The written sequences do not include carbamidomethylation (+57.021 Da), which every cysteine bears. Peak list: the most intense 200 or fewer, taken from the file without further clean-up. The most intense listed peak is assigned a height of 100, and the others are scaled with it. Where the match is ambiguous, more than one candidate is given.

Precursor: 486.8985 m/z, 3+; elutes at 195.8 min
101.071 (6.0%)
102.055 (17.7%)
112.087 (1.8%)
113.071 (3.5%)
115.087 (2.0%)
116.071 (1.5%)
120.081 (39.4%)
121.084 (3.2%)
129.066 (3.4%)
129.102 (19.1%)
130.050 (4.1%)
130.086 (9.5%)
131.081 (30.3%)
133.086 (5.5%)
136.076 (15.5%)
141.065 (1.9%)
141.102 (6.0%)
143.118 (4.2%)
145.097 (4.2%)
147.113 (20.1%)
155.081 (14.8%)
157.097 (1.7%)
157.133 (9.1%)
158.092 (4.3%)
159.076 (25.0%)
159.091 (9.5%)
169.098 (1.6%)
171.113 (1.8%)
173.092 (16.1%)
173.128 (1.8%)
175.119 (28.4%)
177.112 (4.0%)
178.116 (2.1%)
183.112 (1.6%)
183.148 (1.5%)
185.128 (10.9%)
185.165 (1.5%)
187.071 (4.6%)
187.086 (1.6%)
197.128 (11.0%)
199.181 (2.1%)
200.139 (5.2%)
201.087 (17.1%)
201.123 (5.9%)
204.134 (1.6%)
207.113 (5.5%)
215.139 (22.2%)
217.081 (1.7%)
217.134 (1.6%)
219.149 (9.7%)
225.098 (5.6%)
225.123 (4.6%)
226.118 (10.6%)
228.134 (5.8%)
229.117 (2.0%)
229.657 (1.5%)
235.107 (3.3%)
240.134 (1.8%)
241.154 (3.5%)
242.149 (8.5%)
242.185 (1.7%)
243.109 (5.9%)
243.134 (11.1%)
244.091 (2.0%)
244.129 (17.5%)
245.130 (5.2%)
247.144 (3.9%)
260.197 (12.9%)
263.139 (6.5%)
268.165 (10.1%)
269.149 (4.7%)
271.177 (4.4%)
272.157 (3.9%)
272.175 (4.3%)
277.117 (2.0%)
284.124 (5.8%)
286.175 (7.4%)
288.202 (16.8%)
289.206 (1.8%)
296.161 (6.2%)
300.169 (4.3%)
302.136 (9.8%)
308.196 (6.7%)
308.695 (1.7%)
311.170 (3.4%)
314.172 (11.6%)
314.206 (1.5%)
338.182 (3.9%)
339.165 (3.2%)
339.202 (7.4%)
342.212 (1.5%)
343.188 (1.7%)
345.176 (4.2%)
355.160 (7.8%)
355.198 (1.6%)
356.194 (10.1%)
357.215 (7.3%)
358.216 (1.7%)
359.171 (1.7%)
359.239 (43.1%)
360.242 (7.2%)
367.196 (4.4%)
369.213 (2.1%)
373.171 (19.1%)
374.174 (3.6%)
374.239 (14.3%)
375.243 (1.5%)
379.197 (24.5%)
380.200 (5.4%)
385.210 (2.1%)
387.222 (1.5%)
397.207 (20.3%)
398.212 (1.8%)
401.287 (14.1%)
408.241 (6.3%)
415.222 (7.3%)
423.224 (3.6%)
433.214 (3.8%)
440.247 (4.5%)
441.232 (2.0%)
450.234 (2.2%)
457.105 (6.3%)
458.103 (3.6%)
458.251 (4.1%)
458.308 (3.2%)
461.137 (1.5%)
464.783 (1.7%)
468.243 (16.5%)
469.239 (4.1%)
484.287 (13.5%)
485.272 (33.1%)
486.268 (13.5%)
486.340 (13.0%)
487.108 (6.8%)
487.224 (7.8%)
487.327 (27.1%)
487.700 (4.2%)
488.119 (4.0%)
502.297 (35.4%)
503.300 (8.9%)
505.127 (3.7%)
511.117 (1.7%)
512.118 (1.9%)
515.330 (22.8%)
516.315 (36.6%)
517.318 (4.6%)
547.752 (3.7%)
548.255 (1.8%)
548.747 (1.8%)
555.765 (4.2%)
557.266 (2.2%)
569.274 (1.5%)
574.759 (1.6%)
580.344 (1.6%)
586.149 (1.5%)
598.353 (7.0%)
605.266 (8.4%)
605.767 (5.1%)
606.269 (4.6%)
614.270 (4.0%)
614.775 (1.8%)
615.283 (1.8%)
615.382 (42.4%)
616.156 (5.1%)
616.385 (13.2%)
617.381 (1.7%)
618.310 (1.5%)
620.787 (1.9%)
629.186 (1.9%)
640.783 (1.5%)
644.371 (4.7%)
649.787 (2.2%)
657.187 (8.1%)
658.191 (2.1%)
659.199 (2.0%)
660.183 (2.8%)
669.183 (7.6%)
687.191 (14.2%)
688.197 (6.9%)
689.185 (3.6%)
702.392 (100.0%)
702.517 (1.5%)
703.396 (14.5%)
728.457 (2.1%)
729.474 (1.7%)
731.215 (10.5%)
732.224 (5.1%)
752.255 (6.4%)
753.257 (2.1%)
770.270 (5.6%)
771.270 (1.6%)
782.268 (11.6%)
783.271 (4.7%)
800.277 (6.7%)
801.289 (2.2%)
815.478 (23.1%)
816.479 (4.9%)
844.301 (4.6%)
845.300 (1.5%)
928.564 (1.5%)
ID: ASFTAEALLQNLK plus an iron(III) ion in place of three protons (+52.911 Da), site not determined [probable]
Observed mass: 1457.674 Da
Peak annotations: 147.11 (y1) | 260.20 (y2) | 374.24 (y3) | 502.30 (y4) | 615.38 (y5) | 308.20 (y5++) | 159.08 (b2) | 660.18 (b6) | 731.22 (b7) | 844.30 (b8) | 129.10 (y1-H2O) | 130.09 (y1-NH3) | 242.19 (y2-H2O) | 357.22 (y3-NH3) | 484.29 (y4-H2O) | 485.27 (y4-NH3) | 598.35 (y5-NH3) | 141.07 (b2-H2O) | 131.08 (a2) | 356.19 (LQN internal) | 101.07 (Q immonium) | 120.08 (F immonium) | 121.08 (F immonium 13C) | 308.70 (y5++ 13C) | 358.22 (y3-NH3 13C) | 375.24 (y3 13C) | 503.30 (y4 13C) | 616.39 (y5 13C) | 732.22 (b7 13C) | 845.30 (b8 13C)

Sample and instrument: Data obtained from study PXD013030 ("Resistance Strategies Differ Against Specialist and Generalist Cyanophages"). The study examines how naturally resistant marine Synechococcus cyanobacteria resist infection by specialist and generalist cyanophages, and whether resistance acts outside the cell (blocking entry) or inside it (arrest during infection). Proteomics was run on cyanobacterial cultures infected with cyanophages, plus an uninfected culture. Experimental condition: organism: Synechococcus; treatment: cyanophage infection. The protease used was trypsin. Spectra were acquired by HCD fragmentation; the instrument was Q Exactive.